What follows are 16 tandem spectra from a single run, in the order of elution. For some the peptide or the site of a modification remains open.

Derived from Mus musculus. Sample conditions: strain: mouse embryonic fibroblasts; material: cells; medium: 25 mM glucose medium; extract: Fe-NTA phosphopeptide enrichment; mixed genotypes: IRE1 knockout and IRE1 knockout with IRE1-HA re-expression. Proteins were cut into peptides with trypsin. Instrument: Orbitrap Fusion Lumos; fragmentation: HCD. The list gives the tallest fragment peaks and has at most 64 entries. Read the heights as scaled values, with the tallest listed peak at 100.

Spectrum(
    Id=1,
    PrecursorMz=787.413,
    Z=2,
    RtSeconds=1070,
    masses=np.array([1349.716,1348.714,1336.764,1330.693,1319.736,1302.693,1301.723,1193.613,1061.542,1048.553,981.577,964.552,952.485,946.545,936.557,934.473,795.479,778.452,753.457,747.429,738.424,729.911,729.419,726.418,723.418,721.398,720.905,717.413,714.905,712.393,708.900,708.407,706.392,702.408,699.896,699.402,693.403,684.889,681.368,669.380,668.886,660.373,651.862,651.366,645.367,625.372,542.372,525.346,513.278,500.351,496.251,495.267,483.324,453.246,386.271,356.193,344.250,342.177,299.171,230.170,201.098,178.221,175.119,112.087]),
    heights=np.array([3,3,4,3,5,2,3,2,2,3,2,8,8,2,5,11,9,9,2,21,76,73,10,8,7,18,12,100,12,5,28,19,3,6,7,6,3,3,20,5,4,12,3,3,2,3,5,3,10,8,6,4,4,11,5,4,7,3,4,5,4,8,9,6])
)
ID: [TMT6plex]-RRPSS[Phospho]PAPGPSR
Certainty: 0.80
Competing matches: [TMT6plex]-RRPS[Phospho]SPAPGPSR, probability 0.10
Fragment matches under the best match:
| m/z | ion |
|---|---|
| 738.42 | prec-H3PO4^2+ |
| 681.37 | y7 |
| 934.47 | y10-H3PO4 |
| 513.28 | y5 |
| 175.12 | y1 |
| 795.48 | b5-H3PO4 |
| 496.25 | y5-NH3 |
| 112.09 | immonium R-NH3 |
| 386.27 | b1 |
| 230.17 | intact tag |
| 542.37 | b2 |
| 495.27 | y5-H2O |
| 525.35 | b2-NH3 |
| 651.86 | b11-H3PO4^2+ isotope |
| 651.37 | b11-H3PO4^2+ |
| 1301.72 | b11-H3PO4 |
| 342.18 | y3-NH3 |
| 1061.54 | b7 |

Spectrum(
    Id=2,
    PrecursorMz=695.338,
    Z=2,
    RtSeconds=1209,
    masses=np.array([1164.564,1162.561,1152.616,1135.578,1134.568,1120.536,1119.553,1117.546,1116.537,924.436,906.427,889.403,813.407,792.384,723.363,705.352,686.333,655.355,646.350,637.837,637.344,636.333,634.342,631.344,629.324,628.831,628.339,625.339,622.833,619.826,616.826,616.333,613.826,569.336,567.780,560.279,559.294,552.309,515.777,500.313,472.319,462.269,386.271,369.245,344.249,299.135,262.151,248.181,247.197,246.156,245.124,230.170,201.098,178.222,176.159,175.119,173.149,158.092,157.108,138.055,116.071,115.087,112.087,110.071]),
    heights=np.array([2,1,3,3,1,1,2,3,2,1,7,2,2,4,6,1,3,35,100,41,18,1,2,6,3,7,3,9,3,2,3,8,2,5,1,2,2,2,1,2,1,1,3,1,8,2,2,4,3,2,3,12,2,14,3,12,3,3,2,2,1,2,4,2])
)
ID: [TMT6plex]-RNS[Phospho]SSSLSSR
Certainty: 0.95
Matched intensity: 44%; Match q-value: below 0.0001; Stretches of unproven order: L7-S8
Fragment matches:
| m/z | ion |
|---|---|
| 646.35 | prec-H3PO4^2+ |
| 175.12 | y1 |
| 230.17 | intact tag |
| 906.43 | y9-H3PO4 |
| 723.36 | y7 |
| 569.34 | b3-H3PO4 |
| 792.38 | y8-H3PO4 |
| 112.09 | immonium R-NH3 |
| 686.33 | prec-H2O^2+ |
| 158.09 | y1-NH3 |
| 386.27 | b1 |
| 245.12 | y2-NH3 |
| 500.31 | b2 |
| 157.11 | y1-H2O |
| 262.15 | y2 |
| 559.29 | b9-H3PO4^2+ |
| 705.35 | y7-H2O |
| 515.78 | b8-H3PO4^2+ |
| 472.32 | a2 |
| 462.27 | y4 |
| 636.33 | y6 |

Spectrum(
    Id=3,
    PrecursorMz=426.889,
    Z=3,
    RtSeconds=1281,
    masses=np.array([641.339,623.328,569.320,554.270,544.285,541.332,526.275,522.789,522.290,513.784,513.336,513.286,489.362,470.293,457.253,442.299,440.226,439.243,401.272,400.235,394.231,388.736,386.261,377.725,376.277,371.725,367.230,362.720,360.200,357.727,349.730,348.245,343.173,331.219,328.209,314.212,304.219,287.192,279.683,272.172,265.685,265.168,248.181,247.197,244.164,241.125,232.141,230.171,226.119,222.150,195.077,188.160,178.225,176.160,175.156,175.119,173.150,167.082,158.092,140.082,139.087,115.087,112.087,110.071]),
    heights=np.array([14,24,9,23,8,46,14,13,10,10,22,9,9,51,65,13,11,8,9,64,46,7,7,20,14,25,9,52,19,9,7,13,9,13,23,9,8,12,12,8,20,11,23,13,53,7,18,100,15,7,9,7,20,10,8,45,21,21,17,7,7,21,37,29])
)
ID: [TMT6plex]-TRAPS[Phospho]PQGR
Certainty: 0.99
Matched intensity: 53%; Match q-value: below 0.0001; Stretches of unproven order: none
Fragment matches:
| m/z | ion |
|---|---|
| 230.17 | intact tag |
| 457.25 | y4 |
| 244.16 | b2^2+ |
| 362.72 | b5-H3PO4^2+ |
| 470.29 | b2-NH3 |
| 394.23 | prec-H3PO4^3+ |
| 541.33 | b3-NH3 |
| 175.12 | y1 |
| 112.09 | immonium R-NH3 |
| 623.33 | y6-H3PO4 |
| 328.21 | b4^2+ |
| 360.20 | y3 |
| 232.14 | y2 |
| 158.09 | y1-NH3 |
| 226.12 | int(PQ) |
| 526.28 | y5-H3PO4 |
| 331.22 | b1 |
| 279.68 | b3^2+ |
| 440.23 | y4-NH3 |
| 343.17 | y3-NH3 |
| 439.24 | y4-H2O |

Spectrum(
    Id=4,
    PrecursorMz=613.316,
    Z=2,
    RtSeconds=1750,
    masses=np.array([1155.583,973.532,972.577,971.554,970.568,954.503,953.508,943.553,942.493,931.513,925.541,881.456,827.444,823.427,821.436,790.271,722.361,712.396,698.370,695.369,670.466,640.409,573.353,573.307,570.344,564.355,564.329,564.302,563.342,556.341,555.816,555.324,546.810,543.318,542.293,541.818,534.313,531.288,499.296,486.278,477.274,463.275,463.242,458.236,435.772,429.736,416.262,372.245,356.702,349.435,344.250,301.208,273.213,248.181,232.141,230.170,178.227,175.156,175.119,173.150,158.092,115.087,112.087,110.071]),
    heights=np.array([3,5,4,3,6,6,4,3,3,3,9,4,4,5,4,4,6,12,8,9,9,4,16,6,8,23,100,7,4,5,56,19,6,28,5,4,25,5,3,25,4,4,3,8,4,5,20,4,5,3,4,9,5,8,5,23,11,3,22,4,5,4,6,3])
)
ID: [TMT6plex]-AAS[Phospho]RDQLR
Certainty: 0.99
Matched intensity: 36%; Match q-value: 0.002; Stretches of unproven order: S3-R4, Q6-L7
Fragment matches:
| m/z | ion |
|---|---|
| 564.33 | prec-H3PO4^2+ |
| 230.17 | intact tag |
| 175.12 | y1 |
| 416.26 | y3 |
| 712.40 | b5-H3PO4 |
| 301.21 | b1 |
| 112.09 | immonium R-NH3 |
| 531.29 | y4 |
| 356.70 | b5-H3PO4^2+ |
| 273.21 | a1 |
| 158.09 | y1-NH3 |
| 372.25 | b2 |
| 344.25 | a2 |
| 477.27 | b7-H3PO4^2+ |
| 827.44 | y7-H3PO4 |

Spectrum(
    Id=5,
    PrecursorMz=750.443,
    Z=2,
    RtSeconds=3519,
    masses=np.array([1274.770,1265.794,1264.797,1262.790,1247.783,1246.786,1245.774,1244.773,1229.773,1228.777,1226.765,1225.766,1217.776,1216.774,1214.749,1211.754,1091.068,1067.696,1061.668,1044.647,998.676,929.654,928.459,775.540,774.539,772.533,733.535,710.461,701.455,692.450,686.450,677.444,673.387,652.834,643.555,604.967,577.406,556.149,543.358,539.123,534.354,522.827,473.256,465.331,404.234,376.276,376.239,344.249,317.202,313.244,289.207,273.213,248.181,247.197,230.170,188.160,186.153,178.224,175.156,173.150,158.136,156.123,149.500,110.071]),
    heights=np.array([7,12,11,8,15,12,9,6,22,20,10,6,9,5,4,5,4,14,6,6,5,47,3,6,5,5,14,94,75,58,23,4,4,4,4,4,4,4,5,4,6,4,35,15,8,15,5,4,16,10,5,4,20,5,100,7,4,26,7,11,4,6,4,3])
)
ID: [TMT6plex]-SSS[Phospho]PVK[TMT6plex]K[TMT6plex]
Certainty: 0.99
Matched intensity: 39%; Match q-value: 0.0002; Stretches of unproven order: P4-V5
Fragment matches:
| m/z | ion |
|---|---|
| 230.17 | intact tag |
| 701.46 | prec-H3PO4^2+ |
| 929.65 | y4 |
| 473.26 | b3-H3PO4 |
| 317.20 | b1 |
| 465.33 | y4^2+ |
| 376.28 | y1 |
| 733.54 | y2 |
| 404.23 | b2 |
| 289.21 | a1 |
| 998.68 | y5-H3PO4 |
| 376.24 | a2 |
| 543.36 | y6-H3PO4^2+ |

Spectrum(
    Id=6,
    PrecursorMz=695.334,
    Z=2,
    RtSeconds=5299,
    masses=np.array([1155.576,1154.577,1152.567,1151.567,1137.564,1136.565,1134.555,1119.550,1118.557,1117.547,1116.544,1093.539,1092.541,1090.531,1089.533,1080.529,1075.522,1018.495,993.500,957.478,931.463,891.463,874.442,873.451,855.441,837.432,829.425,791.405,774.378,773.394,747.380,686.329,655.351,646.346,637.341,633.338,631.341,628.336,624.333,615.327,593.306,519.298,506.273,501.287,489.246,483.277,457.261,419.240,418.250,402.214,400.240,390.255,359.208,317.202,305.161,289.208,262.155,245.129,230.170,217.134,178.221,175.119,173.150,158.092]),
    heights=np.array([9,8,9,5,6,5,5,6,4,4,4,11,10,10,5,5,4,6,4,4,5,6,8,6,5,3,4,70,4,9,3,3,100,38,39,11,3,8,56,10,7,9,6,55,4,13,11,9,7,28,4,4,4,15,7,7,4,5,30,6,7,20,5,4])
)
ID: [TMT6plex]-STT[Phospho]PTSSPFR
Certainty: 0.98
Matched intensity: 46%; Stretches of unproven order: P4-T5, P8-F9
Fragment matches:
| m/z | ion |
|---|---|
| 791.41 | y7 |
| 501.29 | b3-H3PO4 |
| 646.35 | prec-H3PO4^2+ |
| 230.17 | intact tag |
| 402.21 | y3-NH3 |
| 175.12 | y1 |
| 317.20 | b1 |
| 419.24 | y3 |
| 773.39 | y7-H2O |
| 874.44 | y8-H3PO4 |
| 289.21 | a1 |
| 418.25 | b2 |
| 593.31 | y5 |
| 305.16 | y2-NH3 |
| 506.27 | y4 |
| 873.45 | b7-H3PO4 |
| 217.13 | int(PF-CO) |
| 245.13 | int(PF) |
| 400.24 | b2-H2O |
| 390.26 | a2 |
| 774.38 | y7-NH3 |
| 158.09 | y1-NH3 |
| 489.25 | y4-NH3 |
| 686.33 | prec-H2O^2+ |

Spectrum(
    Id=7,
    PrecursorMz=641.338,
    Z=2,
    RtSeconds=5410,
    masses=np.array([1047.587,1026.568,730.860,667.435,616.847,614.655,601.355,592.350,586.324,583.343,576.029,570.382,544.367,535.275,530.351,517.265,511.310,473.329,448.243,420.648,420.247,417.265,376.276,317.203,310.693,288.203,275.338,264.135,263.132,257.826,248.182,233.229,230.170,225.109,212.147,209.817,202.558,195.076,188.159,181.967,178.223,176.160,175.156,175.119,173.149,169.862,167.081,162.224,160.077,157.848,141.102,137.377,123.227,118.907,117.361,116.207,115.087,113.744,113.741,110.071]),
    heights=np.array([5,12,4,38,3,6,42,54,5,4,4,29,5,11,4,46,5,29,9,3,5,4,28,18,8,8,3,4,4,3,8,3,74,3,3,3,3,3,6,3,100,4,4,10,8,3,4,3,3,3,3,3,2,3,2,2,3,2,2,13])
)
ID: [TMT6plex]-SMS[Phospho]PPPK[TMT6plex]
Certainty: 0.99
Matched intensity: 48%; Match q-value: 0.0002; Stretches of unproven order: none
Fragment matches:
| m/z | ion |
|---|---|
| 230.17 | intact tag |
| 592.35 | prec-H3PO4^2+ |
| 517.27 | b3-H3PO4 |
| 667.44 | y4 |
| 570.38 | y3 |
| 473.33 | y2 |
| 376.28 | y1 |
| 317.20 | b1 |
| 448.24 | b2 |
| 420.25 | a2 |

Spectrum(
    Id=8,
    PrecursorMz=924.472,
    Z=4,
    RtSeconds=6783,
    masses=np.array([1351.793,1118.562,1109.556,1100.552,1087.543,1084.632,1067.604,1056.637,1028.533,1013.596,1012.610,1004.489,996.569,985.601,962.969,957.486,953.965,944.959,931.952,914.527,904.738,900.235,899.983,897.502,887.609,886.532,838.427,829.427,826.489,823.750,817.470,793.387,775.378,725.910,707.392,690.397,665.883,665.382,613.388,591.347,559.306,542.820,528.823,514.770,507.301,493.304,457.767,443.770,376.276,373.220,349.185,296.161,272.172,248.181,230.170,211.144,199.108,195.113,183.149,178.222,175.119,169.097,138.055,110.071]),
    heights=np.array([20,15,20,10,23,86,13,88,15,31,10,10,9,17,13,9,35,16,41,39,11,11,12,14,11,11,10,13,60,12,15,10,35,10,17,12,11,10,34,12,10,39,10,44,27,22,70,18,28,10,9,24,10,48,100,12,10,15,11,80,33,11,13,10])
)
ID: [TMT6plex]-LRGTQEVAPPTPLTPTSHTANTS[Phospho]PRPVSGMER
Certainty: 0.75
Competing matches: [TMT6plex]-LRGTQEVAPPTPLT[Phospho]PTSHTANTSPRPVSGMER, probability 0.05
Fragment matches under the best match:
| m/z | ion |
|---|---|
| 230.17 | intact tag |
| 1056.64 | a8 |
| 1084.63 | b8 |
| 457.77 | b6^2+ |
| 514.77 | y9^2+ |
| 914.53 | b6 |
| 542.82 | b8^2+ |
| 953.97 | y18-H3PO4^2+ |
| 775.38 | y7 |
| 175.12 | y1 |
| 1013.60 | b7 |
| 507.30 | b7^2+ |
| 296.16 | int(PPT) |
| 1109.56 | y21-H3PO4^2+ |
| 985.60 | a7 |
| 1028.53 | y9 |
| 897.50 | b6-NH3 |
| 1067.60 | b8-NH3 |
| 591.35 | b9^2+ |
| 690.40 | b11^2+ |
| 899.98 | prec-H3PO4^4+ |
| 900.24 | prec-H3PO4^4+ isotope |
| 886.53 | a6 |
| 110.07 | immonium H |
| 1004.49 | y19-H3PO4^2+ |
| 996.57 | b7-NH3 |

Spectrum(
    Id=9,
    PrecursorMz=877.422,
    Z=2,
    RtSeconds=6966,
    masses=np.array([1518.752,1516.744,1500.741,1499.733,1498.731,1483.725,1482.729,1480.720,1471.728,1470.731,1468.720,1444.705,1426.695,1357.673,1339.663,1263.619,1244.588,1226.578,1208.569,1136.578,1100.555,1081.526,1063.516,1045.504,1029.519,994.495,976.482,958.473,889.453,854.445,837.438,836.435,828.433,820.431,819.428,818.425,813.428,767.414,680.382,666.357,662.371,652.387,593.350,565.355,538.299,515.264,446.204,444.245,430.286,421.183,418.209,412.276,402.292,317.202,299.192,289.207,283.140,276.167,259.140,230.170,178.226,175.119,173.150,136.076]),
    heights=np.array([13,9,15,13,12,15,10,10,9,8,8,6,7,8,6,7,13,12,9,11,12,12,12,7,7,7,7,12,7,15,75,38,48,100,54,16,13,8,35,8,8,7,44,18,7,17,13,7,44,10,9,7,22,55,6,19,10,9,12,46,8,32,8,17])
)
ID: [TMT6plex]-SLYSSS[Phospho]PGGAYVTR
Certainty: 0.99
Matched intensity: 58%; Stretches of unproven order: P7-G8, G9-A10, Y11-V12
Fragment matches:
| m/z | ion |
|---|---|
| 820.43 | y8 |
| 317.20 | b1 |
| 828.43 | prec-H3PO4^2+ |
| 230.17 | intact tag |
| 430.29 | b2 |
| 593.35 | b3 |
| 836.44 | b6-H3PO4 |
| 680.38 | b4 |
| 175.12 | y1 |
| 402.29 | a2 |
| 289.21 | a1 |
| 565.36 | a3 |
| 136.08 | immonium Y |
| 446.20 | int(PGGAY) |
| 1063.52 | y11-H3PO4 |
| 1226.58 | y12-H3PO4 |
| 259.14 | y2-NH3 |
| 283.14 | int(PGGA) |
| 276.17 | y2 |
| 666.36 | y6 |
| 767.41 | b5 |
| 662.37 | b4-H2O |
| 976.48 | y10-H3PO4 |
| 889.45 | y9-H3PO4 |
| 538.30 | y4 |
| 412.28 | b2-H2O |
| 652.39 | a4 |
| 1339.66 | y13-H3PO4 |

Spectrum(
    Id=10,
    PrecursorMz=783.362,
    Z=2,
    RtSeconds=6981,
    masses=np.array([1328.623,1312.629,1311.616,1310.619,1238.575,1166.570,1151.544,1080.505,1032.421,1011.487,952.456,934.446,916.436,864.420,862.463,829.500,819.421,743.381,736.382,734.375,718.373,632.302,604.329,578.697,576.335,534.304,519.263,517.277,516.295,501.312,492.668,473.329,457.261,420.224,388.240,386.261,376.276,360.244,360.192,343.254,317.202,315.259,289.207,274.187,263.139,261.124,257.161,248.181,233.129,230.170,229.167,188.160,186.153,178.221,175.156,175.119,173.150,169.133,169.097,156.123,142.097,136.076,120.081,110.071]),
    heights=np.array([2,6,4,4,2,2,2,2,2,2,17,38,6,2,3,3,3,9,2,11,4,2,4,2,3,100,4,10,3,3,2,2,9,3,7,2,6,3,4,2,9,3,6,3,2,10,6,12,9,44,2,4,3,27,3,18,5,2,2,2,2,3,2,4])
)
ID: [TMT6plex]-SAS[Phospho]FNTDPYVR
Certainty: 0.99
Matched intensity: 67%; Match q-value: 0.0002; Stretches of unproven order: N5-D7, P8-Y9
Fragment matches:
| m/z | ion |
|---|---|
| 534.30 | y4 |
| 230.17 | intact tag |
| 934.45 | b7-H3PO4 |
| 175.12 | y1 |
| 734.38 | prec-H3PO4^2+ |
| 517.28 | y4-NH3 |
| 261.12 | int(PY) |
| 233.13 | int(PY-CO) |
| 317.20 | b1 |
| 457.26 | b3-H3PO4 |
| 388.24 | b2 |
| 257.16 | y2-NH3 |
| 289.21 | a1 |
| 604.33 | b4-H3PO4 |
| 360.19 | int(PYV) |
| 718.37 | b5-H3PO4 |
| 274.19 | y2 |
| 360.24 | a2 |
| 420.22 | y3-NH3 |
| 819.42 | b6-H3PO4 |
| 516.30 | y4-H2O |
| 136.08 | immonium Y |
| 1011.49 | y8 |
| 632.30 | y5-NH3 |
| 864.42 | y7 |
| 1032.42 | b7 |
| 120.08 | immonium F |
| 1080.51 | y9-H3PO4 |
| 263.14 | int(YV) |
| 1151.54 | y10-H3PO4 |

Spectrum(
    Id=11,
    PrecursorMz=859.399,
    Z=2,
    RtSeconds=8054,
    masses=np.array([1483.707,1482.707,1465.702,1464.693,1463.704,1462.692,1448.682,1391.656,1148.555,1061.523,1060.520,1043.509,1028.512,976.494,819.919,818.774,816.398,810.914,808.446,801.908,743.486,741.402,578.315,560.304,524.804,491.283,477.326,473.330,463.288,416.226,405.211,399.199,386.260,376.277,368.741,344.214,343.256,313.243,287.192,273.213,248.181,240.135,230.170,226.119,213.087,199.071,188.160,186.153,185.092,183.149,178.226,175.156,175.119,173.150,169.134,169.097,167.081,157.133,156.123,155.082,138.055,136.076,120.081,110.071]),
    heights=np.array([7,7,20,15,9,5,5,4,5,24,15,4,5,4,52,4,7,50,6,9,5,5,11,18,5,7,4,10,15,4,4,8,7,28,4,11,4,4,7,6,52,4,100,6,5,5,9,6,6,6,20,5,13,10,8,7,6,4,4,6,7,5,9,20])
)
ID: [TMT6plex]-GGFS[Phospho]PFGNTQGPSR
Certainty: 0.99
Matched intensity: 29%; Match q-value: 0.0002; Stretches of unproven order: P5-F6, G7-Q10, G11-S13
Fragment matches:
| m/z | ion |
|---|---|
| 230.17 | intact tag |
| 560.30 | b4-H3PO4 |
| 463.29 | a3 |
| 1060.52 | y10 |
| 175.12 | y1 |
| 344.21 | b2 |
| 120.08 | immonium F |
| 399.20 | y4-NH3 |
| 491.28 | b3 |
| 287.19 | b1 |
| 816.40 | y8 |
| 416.23 | y4 |

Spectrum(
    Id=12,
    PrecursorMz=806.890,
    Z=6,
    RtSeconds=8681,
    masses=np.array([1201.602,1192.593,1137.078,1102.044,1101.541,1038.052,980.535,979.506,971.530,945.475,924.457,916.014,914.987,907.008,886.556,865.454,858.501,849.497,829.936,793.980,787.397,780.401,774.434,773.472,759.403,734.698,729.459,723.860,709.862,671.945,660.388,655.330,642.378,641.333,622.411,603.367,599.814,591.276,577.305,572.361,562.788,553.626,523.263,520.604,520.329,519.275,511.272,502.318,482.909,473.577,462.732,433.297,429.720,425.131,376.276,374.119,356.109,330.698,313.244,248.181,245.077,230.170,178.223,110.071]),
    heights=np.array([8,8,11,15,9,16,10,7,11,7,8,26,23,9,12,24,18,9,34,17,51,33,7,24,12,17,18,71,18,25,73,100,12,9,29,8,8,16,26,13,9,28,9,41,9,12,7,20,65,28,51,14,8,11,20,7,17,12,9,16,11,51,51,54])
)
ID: [TMT6plex]-C[Carbamidomethyl]GSGPVHISGQHLVAVEEDAESEDEDEEDVK[TMT6plex]LLGM[Oxidation]S[Phospho]GK[TMT6plex]
Certainty: 0.55
Competing matches: [TMT6plex]-C[Carbamidomethyl]GSGPVHISGQHLVAVEEDAES[Phospho]EDEDEEDVK[TMT6plex]LLGM[Oxidation]SGK[TMT6plex], probability 0.35
Fragment matches under the best match:
| m/z | ion |
|---|---|
| 655.33 | b11^2+ |
| 723.86 | b12^2+ |
| 482.91 | b12^3+ |
| 110.07 | immonium H |
| 787.40 | b6 |
| 462.73 | b7^2+ |
| 230.17 | intact tag |
| 520.60 | b13^3+ |
| 829.94 | b14^2+ |
| 780.40 | b13^2+ |
| 553.63 | b14^3+ |
| 577.31 | b15^3+ |
| 865.45 | b15^2+ |
| 914.99 | b16^2+ |
| 376.28 | y1 |
| 502.32 | y3-H3PO4 |
| 356.11 | int(EED-H2O) |
| 734.70 | b19^3+ |
| 591.28 | b4 |
| 1102.04 | b19^2+ isotope |
| 433.30 | y2 |
| 572.36 | int(DVK[TMT6plex]) |
| 519.28 | b8^2+ |
| 759.40 | a6 |
| 245.08 | int(ED) |
| 1101.54 | b19^2+ |
| 562.79 | b9^2+ |
| 924.46 | b7 |
| 979.51 | b17^2+ |
| 374.12 | int(EED) |

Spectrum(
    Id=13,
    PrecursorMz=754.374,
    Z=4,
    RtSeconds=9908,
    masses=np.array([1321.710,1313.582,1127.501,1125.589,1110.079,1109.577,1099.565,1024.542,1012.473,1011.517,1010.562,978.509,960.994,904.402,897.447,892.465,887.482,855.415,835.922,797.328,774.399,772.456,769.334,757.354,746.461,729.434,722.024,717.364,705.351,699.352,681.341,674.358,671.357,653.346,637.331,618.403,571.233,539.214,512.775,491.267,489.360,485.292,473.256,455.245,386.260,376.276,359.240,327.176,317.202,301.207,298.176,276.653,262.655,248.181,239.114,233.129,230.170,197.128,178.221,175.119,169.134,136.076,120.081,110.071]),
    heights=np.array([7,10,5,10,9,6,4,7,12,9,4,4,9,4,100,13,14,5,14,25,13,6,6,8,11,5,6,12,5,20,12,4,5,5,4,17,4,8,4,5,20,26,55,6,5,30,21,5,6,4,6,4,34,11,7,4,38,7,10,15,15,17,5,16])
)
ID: [TMT6plex]-SSS[Phospho]PEPVTHLK[TMT6plex]WDDPYYDIAR
Certainty: 0.70
Competing matches: [TMT6plex]-SS[Phospho]SPEPVTHLK[TMT6plex]WDDPYYDIAR, probability 0.25
Fragment matches under the best match:
| m/z | ion |
|---|---|
| 897.45 | y7 |
| 473.26 | b3-H3PO4 |
| 230.17 | intact tag |
| 797.33 | b5 |
| 359.24 | y3 |
| 699.35 | b5-H3PO4 |
| 136.08 | immonium Y |
| 110.07 | immonium H |
| 169.13 | int(PV-CO) |
| 175.12 | y1 |
| 835.92 | y11^2+ |
| 892.47 | y12^2+ |
| 774.40 | int(K[TMT6plex]WDD) |
| 1012.47 | y8 |
| 1313.58 | y10 |
| 960.99 | y13^2+ |
| 1110.08 | y16^2+ isotope |
| 1011.52 | y14^2+ |
| 539.21 | int(DPYY) |
| 239.11 | int(TH) |
| 197.13 | int(PV) |
| 317.20 | b1 |
| 769.33 | a5 |
| 1109.58 | y16^2+ |
| 298.18 | int(PVT) |
| 772.46 | int(LK[TMT6plex]WD) |
| 1127.50 | y9 |
| 637.33 | y5 |
| 571.23 | b3 |

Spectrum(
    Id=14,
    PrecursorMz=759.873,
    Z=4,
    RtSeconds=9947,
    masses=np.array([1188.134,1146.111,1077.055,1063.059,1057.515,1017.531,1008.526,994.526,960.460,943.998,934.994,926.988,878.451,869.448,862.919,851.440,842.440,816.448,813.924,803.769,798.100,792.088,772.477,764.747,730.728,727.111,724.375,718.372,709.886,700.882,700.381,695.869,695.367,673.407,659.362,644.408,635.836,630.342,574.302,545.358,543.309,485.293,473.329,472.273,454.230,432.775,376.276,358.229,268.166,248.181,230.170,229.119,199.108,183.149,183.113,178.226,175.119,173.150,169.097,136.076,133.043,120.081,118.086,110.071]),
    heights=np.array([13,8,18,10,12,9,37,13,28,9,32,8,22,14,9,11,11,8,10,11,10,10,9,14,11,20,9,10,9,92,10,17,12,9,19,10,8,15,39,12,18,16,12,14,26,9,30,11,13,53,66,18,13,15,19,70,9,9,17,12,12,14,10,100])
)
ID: [TMT6plex]-QGGASQSDK[TMT6plex]T[Phospho]PEELFHPLGADSQV
Certainty: 0.98
Matched intensity: 47%; Stretches of unproven order: Q6-D8, T10-E12, E13-F15, H16-Q23
Fragment matches:
| m/z | ion |
|---|---|
| 110.07 | immonium H |
| 700.88 | b10-H3PO4^2+ |
| 230.17 | intact tag |
| 1008.53 | b15-H3PO4^2+ |
| 934.99 | b14-H3PO4^2+ |
| 960.46 | b8 |
| 454.23 | int(PLGAD) |
| 878.45 | b13-H3PO4^2+ |
| 659.36 | b9^2+ |
| 229.12 | y2-NH3 |
| 543.31 | b4 |
| 1077.06 | b16-H3PO4^2+ |
| 630.34 | b5 |
| 472.27 | b3 |
| 120.08 | immonium F |
| 268.17 | int(PLG) |
| 1057.52 | b15^2+ |
| 358.23 | b1 |
| 118.09 | y1 |
| 813.92 | b12-H3PO4^2+ |
| 862.92 | b12^2+ |

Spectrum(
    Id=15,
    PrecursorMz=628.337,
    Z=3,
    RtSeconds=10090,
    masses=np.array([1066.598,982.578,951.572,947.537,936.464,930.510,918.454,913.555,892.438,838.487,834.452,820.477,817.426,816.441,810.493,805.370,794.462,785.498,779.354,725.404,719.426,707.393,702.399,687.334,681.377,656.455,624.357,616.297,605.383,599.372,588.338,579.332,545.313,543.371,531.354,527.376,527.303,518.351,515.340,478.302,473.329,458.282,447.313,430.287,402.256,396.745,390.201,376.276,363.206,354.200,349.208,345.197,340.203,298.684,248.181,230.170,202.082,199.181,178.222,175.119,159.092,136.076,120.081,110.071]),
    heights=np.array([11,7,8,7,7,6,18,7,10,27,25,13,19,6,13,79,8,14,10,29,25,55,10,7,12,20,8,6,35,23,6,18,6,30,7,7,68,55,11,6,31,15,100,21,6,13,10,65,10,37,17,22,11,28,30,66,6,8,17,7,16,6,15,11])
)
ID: [TMT6plex]-DLS[Phospho]PTLLDNSAAK[TMT6plex]
Certainty: 0.99
Matched intensity: 56%; Stretches of unproven order: S3-L6
Fragment matches:
| m/z | ion |
|---|---|
| 447.31 | y2 |
| 805.37 | b5-H2O |
| 527.30 | b3-H3PO4 |
| 230.17 | intact tag |
| 376.28 | y1 |
| 518.35 | y3 |
| 605.38 | y4 |
| 725.40 | b5-H3PO4 |
| 838.49 | b6-H3PO4 |
| 719.43 | y5 |
| 834.45 | y6 |
| 345.20 | b1 |
| 430.29 | a2 |
| 817.43 | y6-NH3 |
| 918.45 | b6-H2O |
| 458.28 | b2 |
| 1066.60 | b8-H3PO4 |
| 702.40 | y5-NH3 |
| 624.36 | b4-H3PO4 |
| 951.57 | b7-H3PO4 |
| 936.46 | b6 |
| 947.54 | y7 |
| 202.08 | int(NS) |
| 816.44 | y6-H2O |
| 930.51 | y7-NH3 |

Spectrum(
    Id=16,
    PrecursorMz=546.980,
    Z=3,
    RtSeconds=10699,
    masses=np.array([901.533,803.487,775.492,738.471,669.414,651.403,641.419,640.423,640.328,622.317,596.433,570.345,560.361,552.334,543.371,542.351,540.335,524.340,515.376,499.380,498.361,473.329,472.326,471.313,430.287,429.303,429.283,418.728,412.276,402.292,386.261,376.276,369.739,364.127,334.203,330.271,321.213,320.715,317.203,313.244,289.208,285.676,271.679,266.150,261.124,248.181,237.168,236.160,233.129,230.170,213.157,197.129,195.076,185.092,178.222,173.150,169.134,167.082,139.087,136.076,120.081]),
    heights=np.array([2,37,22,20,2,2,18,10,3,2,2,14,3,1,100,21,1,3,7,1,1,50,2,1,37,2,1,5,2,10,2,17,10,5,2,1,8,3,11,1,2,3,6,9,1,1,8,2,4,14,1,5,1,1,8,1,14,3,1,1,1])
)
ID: [TMT6plex]-SILPYPVS[Phospho]PK[TMT6plex]
Certainty: 0.99
Matched intensity: 85%; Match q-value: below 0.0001; Stretches of unproven order: P6-V7
Fragment matches:
| m/z | ion |
|---|---|
| 543.37 | b3 |
| 473.33 | y2 |
| 430.29 | b2 |
| 803.49 | b5 |
| 775.49 | a5 |
| 542.35 | y3-H3PO4 |
| 738.47 | y5-H3PO4 |
| 641.42 | y4-H3PO4 |
| 376.28 | y1 |
| 230.17 | intact tag |
| 169.13 | int(PV-CO) |
| 317.20 | b1 |
| 369.74 | y5-H3PO4^2+ |
| 640.42 | b4 |
| 402.29 | a2 |
| 237.17 | y2^2+ |
| 321.21 | y4-H3PO4^2+ |
| 515.38 | a3 |
| 271.68 | y3-H3PO4^2+ |
| 418.73 | y5^2+ |
| 197.13 | int(PV) |
| 364.13 | int(PVS[Phospho]) |
| 233.13 | int(PY-CO) |
| 640.33 | y3 |
| 412.28 | b2-H2O |
| 622.32 | y3-H2O |
| 289.21 | a1 |
| 901.53 | y6-H3PO4 |
| 261.12 | int(PY) |
| 136.08 | immonium Y |